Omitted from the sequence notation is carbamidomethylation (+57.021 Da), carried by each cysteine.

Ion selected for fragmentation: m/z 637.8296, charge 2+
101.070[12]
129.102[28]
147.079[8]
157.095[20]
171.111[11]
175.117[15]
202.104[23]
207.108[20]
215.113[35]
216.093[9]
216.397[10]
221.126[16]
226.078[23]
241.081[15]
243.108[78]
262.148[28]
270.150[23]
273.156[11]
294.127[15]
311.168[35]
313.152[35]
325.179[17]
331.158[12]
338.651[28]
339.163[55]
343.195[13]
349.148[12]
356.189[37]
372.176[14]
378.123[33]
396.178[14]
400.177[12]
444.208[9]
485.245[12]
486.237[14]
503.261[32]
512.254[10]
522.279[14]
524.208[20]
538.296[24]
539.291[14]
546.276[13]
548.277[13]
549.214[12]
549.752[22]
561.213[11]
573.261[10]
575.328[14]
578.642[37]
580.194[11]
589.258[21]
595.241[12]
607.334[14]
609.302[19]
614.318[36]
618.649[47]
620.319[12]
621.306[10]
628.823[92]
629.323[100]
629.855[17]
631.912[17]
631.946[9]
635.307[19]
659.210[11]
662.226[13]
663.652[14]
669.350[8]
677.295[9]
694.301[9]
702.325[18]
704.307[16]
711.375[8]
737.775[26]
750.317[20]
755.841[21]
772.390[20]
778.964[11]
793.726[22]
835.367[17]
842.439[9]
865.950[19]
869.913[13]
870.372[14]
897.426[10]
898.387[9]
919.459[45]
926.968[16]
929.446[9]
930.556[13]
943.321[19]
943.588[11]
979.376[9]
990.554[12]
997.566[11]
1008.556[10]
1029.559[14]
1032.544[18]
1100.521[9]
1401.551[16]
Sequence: QNIFSFYLSR
Posterior probability: 0.99
PTMs: none | Precursor mass error: -0.7 ppm | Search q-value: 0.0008 | Species: Homo sapiens
Annotation: a_1 at 101.070, y_1 at 175.117, a_2 at 215.113, b_2-17 at 226.078, b_2 at 243.108, y_2 at 262.148, b_3-17 at 339.163, b_3 at 356.189, b_4-18 at 485.245, b_4-17 at 486.237, b_4 at 503.261, y_4 at 538.296, b_5-17 at 573.261, precursor-18^2 at 628.823, precursor-18^2+i at 629.323, y_6 at 772.390, y_7 at 919.459, y_8 at 1032.544, b_9 at 1100.521

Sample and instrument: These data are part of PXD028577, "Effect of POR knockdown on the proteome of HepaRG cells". Organism: Homo sapiens. Protease for the digest: trypsin. Acquisition instrument: 6550 iFunnel Q-TOF LC/MS.